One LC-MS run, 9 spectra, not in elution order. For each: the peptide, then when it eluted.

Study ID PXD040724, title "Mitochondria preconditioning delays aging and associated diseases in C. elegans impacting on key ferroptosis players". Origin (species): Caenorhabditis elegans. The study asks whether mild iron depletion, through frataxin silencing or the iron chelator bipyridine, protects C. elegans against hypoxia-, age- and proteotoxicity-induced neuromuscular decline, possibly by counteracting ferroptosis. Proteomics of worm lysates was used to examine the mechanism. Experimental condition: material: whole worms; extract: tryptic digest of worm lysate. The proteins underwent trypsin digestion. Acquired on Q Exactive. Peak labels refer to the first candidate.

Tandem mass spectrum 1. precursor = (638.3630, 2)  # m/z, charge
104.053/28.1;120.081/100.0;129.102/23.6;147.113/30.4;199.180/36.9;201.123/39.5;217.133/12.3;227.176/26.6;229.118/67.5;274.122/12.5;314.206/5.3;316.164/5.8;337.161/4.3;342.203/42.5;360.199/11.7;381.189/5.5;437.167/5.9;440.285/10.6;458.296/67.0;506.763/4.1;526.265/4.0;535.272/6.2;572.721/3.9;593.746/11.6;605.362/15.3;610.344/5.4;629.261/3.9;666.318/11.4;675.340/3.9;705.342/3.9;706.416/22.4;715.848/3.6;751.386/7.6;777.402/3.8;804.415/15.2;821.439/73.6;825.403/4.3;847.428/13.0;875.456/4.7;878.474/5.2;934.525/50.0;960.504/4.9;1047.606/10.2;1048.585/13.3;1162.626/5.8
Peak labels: 147.11 (y1 +K), 458.30 (y4 +PTI), 605.36 (y5 +F), 706.42 (y6 +T), 821.44 (y7 +D), 934.53 (y8 +L), 1047.61 (y9 +I), 1162.63 (y10 +D), 229.12 (b2 +LD), 342.20 (b3 +I), 129.10 (y1-H2O), 440.29 (y4-H2O), 804.42 (y7-NH3), 201.12 (a2), 314.21 (a3), 199.18 (IL-CO internal), 227.18 (IL internal), 120.08 (imm. F)
Suggested sequence: LDILDTFPTIK
Reliability: very high
Lower-ranked matches: nothing close
Elution time: 145.7 minutes

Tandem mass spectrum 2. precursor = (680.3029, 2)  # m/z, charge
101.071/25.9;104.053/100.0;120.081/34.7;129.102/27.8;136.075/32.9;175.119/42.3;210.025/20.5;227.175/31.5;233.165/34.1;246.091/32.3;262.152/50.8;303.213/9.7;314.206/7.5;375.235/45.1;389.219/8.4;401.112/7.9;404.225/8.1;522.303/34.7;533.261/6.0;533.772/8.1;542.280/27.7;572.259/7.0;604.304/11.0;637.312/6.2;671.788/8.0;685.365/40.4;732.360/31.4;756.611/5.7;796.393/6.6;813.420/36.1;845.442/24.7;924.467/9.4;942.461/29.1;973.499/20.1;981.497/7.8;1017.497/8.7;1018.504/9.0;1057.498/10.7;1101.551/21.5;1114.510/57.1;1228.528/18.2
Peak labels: 175.12 (y1 +R), 262.15 (y2 +S), 375.24 (y3 +I), 522.30 (y4 +F), 685.37 (y5 +Y), 813.42 (y6 +Q), 942.46 (y7 +E), 1057.50 (y8 +D), 1114.51 (y9 +G), 246.09 (b2 +MN), 796.39 (y6-NH3), 924.47 (y7-H2O), 401.11 (b4-NH3), 671.79 (p-NH3 2+), 101.07 (imm. Q), 104.05 (imm. M), 120.08 (imm. F), 136.08 (imm. Y)
Suggested sequence: MNGDEQYFISR
Reliability: very high
Lower-ranked matches: nothing close
Elution time: 71.8 minutes

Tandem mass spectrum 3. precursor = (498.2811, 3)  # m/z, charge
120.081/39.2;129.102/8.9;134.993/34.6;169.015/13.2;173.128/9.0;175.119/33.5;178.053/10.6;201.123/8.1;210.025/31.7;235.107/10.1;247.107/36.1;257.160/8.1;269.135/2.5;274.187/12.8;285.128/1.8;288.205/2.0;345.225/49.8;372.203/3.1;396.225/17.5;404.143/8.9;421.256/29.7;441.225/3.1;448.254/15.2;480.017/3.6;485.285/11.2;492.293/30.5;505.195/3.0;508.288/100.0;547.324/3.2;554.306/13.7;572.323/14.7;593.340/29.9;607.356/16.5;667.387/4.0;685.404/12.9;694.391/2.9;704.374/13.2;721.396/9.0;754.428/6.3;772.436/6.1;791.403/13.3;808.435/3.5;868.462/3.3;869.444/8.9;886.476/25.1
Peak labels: 175.12 (y1 +R), 274.19 (y2 +V), 421.26 (y3 +F), 508.29 (y4 +S), 607.36 (y5 +V), 721.40 (y6 +N), 808.44 (y7 +S), 372.20 (b3 +KGW), 485.29 (b4 +L), 572.32 (b5 +S), 685.40 (b6 +L), 772.44 (b7 +S), 886.48 (b8 +N), 257.16 (y2-NH3), 704.37 (y6-NH3), 791.40 (y7-NH3), 554.31 (b5-H2O), 667.39 (b6-H2O), 754.43 (b7-H2O), 868.46 (b8-H2O), 869.44 (b8-NH3), 173.13 (LS-CO internal), 201.12 (LS internal), 235.11 (SF internal), 120.08 (imm. F)
Suggested sequence: KGWLSLSNVSFVR
Reliability: very high
Lower-ranked matches: nothing close
Elution time: 114.0 minutes

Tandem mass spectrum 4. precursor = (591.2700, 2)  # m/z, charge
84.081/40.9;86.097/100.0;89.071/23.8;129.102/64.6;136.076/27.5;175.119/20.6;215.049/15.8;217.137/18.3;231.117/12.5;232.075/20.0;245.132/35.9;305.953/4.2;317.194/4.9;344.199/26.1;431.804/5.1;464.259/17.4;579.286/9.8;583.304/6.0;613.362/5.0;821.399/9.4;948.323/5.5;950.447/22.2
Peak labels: 175.12 (y1 +R), 317.19 (y3 +AA), 464.26 (y4 +F), 579.29 (y5 +D), 821.40 (y7 +EL), 950.45 (y8 +E), 232.08 (b2 +AC[+57.0215]), 86.10 (imm. L/I)
Suggested sequence: AC[+57.0215]EELDFAAR
Reliability: very high
Lower-ranked matches: nothing close
Elution time: 68.0 minutes

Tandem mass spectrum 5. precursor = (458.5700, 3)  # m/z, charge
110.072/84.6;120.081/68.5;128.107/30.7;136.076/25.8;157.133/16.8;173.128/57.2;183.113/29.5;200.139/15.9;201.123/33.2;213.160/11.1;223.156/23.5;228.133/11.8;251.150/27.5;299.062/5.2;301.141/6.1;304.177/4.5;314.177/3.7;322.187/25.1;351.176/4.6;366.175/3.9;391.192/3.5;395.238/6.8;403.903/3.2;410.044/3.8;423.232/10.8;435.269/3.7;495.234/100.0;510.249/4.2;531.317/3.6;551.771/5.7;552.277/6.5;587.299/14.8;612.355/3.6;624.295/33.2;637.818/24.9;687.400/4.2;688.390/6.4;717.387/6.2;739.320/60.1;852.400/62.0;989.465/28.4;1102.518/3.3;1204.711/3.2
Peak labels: 510.25 (y4), 624.30 (y5 +N), 739.32 (y6 +D), 852.40 (y7 +I), 989.47 (y8 +H), 495.23 (y8 2+), 551.77 (y9 2+ +I), 587.30 (y10 2+ +A), 637.82 (y11 2+ +T), 201.12 (b2 +VT), 183.11 (b2-H2O), 173.13 (a2), 223.16 (IH-CO internal), 251.15 (IH internal), 322.19 (AIH internal), 366.18 (HID internal), 423.23 (TAIH internal), 435.27 (AIHI internal), 110.07 (imm. H), 120.08 (imm. F), 552.28 (y9 2+ iso1)
Suggested sequence: VTAIHIDNGFMR
Reliability: very high
Lower-ranked matches: nothing close
Elution time: 79.0 minutes

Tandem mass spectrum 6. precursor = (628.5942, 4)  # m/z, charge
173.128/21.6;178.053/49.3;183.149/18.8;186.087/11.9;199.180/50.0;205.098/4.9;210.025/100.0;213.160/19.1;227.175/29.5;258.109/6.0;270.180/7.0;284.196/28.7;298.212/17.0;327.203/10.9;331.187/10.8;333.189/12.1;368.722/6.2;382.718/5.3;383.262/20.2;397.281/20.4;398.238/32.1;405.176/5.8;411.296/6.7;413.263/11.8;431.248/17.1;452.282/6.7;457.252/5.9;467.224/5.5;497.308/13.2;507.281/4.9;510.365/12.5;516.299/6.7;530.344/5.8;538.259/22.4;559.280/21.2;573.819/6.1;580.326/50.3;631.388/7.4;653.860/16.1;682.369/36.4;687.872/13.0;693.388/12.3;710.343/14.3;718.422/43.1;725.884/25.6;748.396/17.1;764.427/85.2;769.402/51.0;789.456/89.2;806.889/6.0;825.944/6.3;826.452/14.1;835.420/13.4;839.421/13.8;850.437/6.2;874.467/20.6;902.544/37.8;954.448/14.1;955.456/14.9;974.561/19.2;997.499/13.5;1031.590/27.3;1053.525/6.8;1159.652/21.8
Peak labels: 530.34 (y4), 631.39 (y5 +T), 718.42 (y6 +S), 789.46 (y7 +A), 902.54 (y8 +I), 1031.59 (y9 +E), 516.30 (y9 2+), 1159.65 (y11 +GA), 580.33 (y11 2+), 653.86 (y12 2+ +F), 682.37 (y13 2+ +G), 725.88 (y14 2+ +S), 769.40 (y15 2+ +S), 825.94 (y16 2+ +I), 874.47 (y17 2+ +P), 227.18 (b2 +LI), 693.39 (b6), 764.43 (b7 +A), 382.72 (b7 2+), 431.25 (b8 2+ +P), 974.56 (b9 +I), 413.26 (y3-H2O), 199.18 (a2), 205.10 (GF internal), 213.16 (IV internal), 258.11 (GAE internal), 405.18 (FGAE internal), 467.22 (VTHE internal)
Suggested sequence: LIVTHEAPISSGFGAEIASTVQKR
Reliability: very high
Lower-ranked matches: nothing close
Elution time: 100.1 minutes

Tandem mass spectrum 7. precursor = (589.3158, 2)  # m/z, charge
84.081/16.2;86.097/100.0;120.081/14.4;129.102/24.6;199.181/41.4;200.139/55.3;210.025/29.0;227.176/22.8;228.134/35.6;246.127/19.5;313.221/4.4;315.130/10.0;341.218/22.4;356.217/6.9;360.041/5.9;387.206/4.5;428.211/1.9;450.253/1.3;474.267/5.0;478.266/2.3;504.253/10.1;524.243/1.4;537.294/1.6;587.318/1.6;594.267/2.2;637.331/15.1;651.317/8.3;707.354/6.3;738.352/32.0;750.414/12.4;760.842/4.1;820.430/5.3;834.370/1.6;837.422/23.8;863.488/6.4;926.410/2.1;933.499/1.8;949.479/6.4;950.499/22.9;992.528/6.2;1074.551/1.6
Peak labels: 504.25 (y5), 651.32 (y6 +F), 738.35 (y7 +S), 837.42 (y8 +V), 950.50 (y9 +L), 228.13 (b2 +NI), 341.22 (b3 +L), 200.14 (a2), 313.22 (a3), 199.18 (IL-CO internal), 227.18 (IL internal), 86.10 (imm. L/I), 120.08 (imm. F)
Suggested sequence: NILVSFGSNAR
Reliability: high
Lower-ranked matches: nothing close
Elution time: 85.1 minutes

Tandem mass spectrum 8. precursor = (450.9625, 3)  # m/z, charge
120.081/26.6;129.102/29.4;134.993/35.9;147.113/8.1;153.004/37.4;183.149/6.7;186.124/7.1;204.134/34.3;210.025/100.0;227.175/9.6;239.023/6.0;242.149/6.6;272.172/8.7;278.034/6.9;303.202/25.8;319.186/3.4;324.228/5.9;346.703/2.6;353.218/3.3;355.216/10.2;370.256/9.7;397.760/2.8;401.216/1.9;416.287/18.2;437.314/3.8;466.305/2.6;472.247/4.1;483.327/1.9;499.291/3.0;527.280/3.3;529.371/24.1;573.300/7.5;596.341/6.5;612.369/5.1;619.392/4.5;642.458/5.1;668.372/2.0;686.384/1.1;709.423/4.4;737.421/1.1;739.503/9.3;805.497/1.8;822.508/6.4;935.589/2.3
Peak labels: 147.11 (y1 +K), 204.13 (y2 +G), 303.20 (y3 +V), 416.29 (y4 +L), 529.37 (y5 +L), 642.46 (y6 +L), 739.50 (y7 +P), 370.26 (y7 2+), 619.39 (y11 2+), 483.33 (b4), 612.37 (b5 +E), 709.42 (b6 +P), 355.22 (b6 2+), 822.51 (b7 +L), 935.59 (b8 +L), 129.10 (y1-H2O), 186.12 (y2-H2O), 466.31 (b4-NH3), 346.70 (b6-NH3 2+), 324.23 (PLL internal), 437.31 (PLLL internal), 499.29 (KLQE internal)
Suggested sequence: IKLQEPLLLVGK
Reliability: very high
Lower-ranked matches: nothing close
Elution time: 101.6 minutes

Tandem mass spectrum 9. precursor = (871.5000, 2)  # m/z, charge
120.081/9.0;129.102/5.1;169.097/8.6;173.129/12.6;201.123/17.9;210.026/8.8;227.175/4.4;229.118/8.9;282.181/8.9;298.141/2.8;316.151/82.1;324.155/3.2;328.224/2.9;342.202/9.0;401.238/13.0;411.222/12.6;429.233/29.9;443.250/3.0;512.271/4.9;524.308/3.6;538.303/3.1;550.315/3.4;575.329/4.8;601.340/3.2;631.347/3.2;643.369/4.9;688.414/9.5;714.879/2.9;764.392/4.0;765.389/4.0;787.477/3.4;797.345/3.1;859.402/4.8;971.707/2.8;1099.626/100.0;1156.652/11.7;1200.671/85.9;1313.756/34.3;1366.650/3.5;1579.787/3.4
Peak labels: 575.33 (y4), 688.41 (y5 +L), 787.48 (y6 +V), 1099.63 (y9 +PNT), 550.32 (y9 2+), 1200.67 (y10 +T), 1313.76 (y11 +I), 201.12 (b2 +SL), 316.15 (b3 +D), 429.23 (b4 +L), 643.37 (b6 +IT), 298.14 (b3-H2O), 411.22 (b4-H2O), 524.31 (b5-H2O), 173.13 (a2), 401.24 (a4), 227.18 (LI internal), 229.12 (LD internal), 328.22 (LIT internal), 342.20 (LDL internal), 443.25 (DLIT internal)
Suggested sequence: SLDLITPNTVLTWIR
Reliability: very high
Lower-ranked matches: nothing close
Elution time: 181.8 minutes